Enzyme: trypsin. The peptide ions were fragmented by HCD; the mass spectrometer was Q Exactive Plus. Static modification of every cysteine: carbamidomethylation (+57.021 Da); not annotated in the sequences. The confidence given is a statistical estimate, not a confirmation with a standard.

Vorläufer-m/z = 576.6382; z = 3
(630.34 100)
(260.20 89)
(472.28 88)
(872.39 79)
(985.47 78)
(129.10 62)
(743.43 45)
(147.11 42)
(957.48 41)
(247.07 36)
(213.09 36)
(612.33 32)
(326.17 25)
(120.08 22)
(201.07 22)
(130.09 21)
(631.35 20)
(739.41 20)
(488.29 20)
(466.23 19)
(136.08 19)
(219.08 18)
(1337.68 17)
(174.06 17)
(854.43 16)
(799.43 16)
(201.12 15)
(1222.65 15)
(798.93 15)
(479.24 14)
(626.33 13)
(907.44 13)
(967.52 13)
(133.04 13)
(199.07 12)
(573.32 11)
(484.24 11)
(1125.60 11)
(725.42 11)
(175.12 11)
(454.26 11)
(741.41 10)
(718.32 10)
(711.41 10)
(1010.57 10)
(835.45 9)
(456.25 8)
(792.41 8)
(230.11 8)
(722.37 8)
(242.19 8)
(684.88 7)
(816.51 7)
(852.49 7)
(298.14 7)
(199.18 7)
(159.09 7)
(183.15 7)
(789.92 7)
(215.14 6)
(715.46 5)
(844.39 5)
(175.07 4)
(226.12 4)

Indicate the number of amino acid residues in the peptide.
16 residues.

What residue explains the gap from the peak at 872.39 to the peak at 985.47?
Observed difference: 113.08. Matching residue: leucine or isoleucine (L/I). Residue mass: 113.08.

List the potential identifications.
MDIDRSPGLLGTPDLK - 0.99

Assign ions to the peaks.
y1-18 129.10
y1-17 130.09
y1 147.11
PD internal 213.09
a2 219.08
y2-18 242.19
b2 247.07
y2 260.20
PDL internal 326.17
y4-18 454.26
y4 472.28
b9-18(2+) 484.24
y5 573.32
y6-18 612.33
y6 630.34
y13(2+) 684.88
b6 718.32
y7-18 725.42
y14(2+) 741.41
y7 743.43
y15-18(2+) 789.92
y15(2+) 798.93
a8 844.39
b8 872.39
a9 957.48
b9 985.47